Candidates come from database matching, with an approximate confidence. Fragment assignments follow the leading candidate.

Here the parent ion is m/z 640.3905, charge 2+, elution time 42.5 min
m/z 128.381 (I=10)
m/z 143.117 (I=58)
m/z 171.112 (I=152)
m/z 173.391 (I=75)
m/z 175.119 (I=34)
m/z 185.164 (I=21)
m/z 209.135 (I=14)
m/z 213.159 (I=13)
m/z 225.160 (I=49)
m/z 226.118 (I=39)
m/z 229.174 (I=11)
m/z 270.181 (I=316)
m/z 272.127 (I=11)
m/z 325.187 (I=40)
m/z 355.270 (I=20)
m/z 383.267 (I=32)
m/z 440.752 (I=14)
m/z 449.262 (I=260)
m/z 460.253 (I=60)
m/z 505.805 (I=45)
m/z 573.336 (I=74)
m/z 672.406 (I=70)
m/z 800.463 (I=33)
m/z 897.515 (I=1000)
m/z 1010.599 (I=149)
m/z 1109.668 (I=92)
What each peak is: 175.119: y1 +R | 460.253: y4 +GLD | 573.336: y5 +L | 672.406: y6 +V | 800.463: y7 +Q | 897.515: y8 +P | 449.262: y8++ | 1010.599: y9 +L | 505.805: y9++ | 1109.668: y10 +V | 171.112: b2 +AV | 270.181: b3 +V | 383.267: b4 +L | 440.752: y8-NH3++ | 143.117: a2 | 355.270: a4 | 185.164: internal VL-CO | 213.159: internal VL | 226.118: internal PQ | 325.187: internal PQV
Interpretation: AVVLPQVLGLDR
Probability: 99%
Modified residues: none | Calculated mass: 1278.7660 Da | Mass error: +0.4 ppm | Share of listed intensity explained: 94% | Cleavages seen: 8 of 11 | Protein: Anaerobic glycerol-3-phosphate dehydrogenase subunit B (glpB, A0A0D8FSA9) | Protein positions: 198-209

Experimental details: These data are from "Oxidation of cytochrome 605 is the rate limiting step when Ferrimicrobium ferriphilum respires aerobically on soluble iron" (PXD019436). Taxon: Ferrimicrobium acidiphilum DSM 19497. Conditions of this sample: run type: fraction series; strain: DSM 19497; material: cells; fraction: basic reverse phase fraction 02. Digested with trypsin. Instrument: Orbitrap Fusion; fragmentation: HCD.